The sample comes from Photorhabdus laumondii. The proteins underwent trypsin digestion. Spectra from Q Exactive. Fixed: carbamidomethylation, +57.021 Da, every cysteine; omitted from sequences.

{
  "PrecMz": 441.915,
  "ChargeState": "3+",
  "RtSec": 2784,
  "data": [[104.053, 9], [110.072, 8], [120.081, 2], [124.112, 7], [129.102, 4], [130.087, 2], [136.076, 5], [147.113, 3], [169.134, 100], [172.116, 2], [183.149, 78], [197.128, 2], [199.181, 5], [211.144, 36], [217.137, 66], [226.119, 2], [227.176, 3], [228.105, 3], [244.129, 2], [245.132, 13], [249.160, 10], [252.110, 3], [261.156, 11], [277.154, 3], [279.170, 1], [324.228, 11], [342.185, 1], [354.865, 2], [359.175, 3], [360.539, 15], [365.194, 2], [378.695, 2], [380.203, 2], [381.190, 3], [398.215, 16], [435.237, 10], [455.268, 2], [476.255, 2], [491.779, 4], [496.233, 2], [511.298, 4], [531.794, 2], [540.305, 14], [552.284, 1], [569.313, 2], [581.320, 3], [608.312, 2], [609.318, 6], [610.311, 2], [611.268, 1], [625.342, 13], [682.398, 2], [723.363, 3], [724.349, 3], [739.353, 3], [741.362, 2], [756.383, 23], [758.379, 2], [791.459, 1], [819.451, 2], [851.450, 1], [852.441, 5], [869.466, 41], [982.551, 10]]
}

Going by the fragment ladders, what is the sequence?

Charge 3+ and m/z 441.915 put the neutral mass of the precursor at 1322.723 Da.

y ions read from the C-terminal end; the starting point is water plus a proton (19.018):
y1 147.113: +128.095 = K
y2 261.156: +114.043 = N
y3 398.215: +137.059 = H
y4 511.298: +113.083 = L/I
y5 625.342: +114.044 = N
y6 756.383: +131.041 = M
y7 869.466: +113.083 = L/I
y8 982.551: +113.085 = L/I
MH+ exceeds the last y ion by 341.18, corresponding to a stretch of undetermined residues

Starting from a proton (1.007), the b series reads from the N-terminus:
b2 245.132: +244.125 = possibly F + P, or L/I + M (order not shown)
b3 342.185: +97.053 = P
b4 455.268: +113.083 = L/I

That gives {244.125}PLLMNLHNK; these steps do not settle the rest. L stands for leucine or isoleucine, which have the same mass.

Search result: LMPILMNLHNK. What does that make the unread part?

244.125: LM, 244.125 by calculation
Whole peptide: calculated 1322.720 Da, measured 1322.723.

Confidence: confident, 99%
Ion assignments:
183.149 int(PI-CO)
217.137 a2
869.466 y7
211.144 int(PI)
756.383 y6
398.215 y3
360.539 y9³⁺
540.305 y9²⁺
245.132 b2
625.342 y5
324.228 int(PIL)
261.156 y2
435.237 y7²⁺
982.551 y8
104.053 immonium M
110.072 immonium H
852.441 y7-NH3
199.181 int(IL-CO)
491.779 y8²⁺
511.298 y4
129.102 y1-H2O
252.110 int(HN)
381.190 y3-NH3
359.175 int(LMN)
227.176 int(IL)
147.113 y1
739.353 y6-NH3
496.233 int(MNLH)
244.129 y2-NH3
682.398 int(PILMNL)
378.695 y6²⁺
608.312 y5-NH3
365.194 int(NLH)
130.087 y1-NH3
455.268 b4
531.794 y9-NH3²⁺
569.313 int(PILMN)
380.203 y3-H2O
342.185 b3